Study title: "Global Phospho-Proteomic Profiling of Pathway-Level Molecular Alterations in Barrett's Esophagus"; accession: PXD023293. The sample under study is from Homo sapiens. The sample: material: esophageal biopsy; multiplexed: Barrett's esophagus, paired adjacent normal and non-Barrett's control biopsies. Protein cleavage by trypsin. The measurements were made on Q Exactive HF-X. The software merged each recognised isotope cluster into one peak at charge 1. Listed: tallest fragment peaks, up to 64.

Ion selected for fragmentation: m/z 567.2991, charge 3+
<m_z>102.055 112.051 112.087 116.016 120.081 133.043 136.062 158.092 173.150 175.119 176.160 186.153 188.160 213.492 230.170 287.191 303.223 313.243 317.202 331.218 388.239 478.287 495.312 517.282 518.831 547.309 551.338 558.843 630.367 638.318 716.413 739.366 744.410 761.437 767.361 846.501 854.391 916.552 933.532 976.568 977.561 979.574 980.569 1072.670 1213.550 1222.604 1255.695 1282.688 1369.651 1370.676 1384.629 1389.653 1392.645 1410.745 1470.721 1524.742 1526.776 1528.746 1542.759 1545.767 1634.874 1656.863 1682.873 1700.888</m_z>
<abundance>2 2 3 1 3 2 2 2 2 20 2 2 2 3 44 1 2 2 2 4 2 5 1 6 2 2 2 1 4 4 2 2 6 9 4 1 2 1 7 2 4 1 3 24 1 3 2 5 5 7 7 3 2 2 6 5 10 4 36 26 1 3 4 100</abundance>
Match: [TMT6plex]-TFC[Carbamidomethyl]ESAK[TMT6plex]QDR (99%)
Mods: a TMT 6/10/11-plex tag on the N-terminus, carbamidomethylation on C3 and a TMT 6/10/11-plex tag on K7 | Molecular formula: C66[13C]8H120N18[15N]2O23S | Monoisotopic mass: 1698.8765 Da | Explained intensity: 27% | Cleavages seen: 9 of 9 | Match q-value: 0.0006 | Protein match: Uveal autoantigen with coiled-coil domains and ankyrin repeats (UACA, Q9BZF9) | Residues: 451-460 | Measured neutral mass: 1698.875 Da
Matched peaks: {"immonium E": 102.06, "immonium R-NH3": 112.09, "immonium F": 120.08, "immonium C(cam)": 133.04, "y1-NH3": 158.09, "y1": 175.12, "intact tag": 230.17, "a1": 303.22, "b1": 331.22, "y4++": 388.24, "b2": 478.29, "b3": 638.32, "a4": 739.37, "b4": 767.36, "y5": 846.50, "b5": 854.39, "y6": 933.53, "y8": 1222.60, "b7": 1282.69, "b8": 1410.75}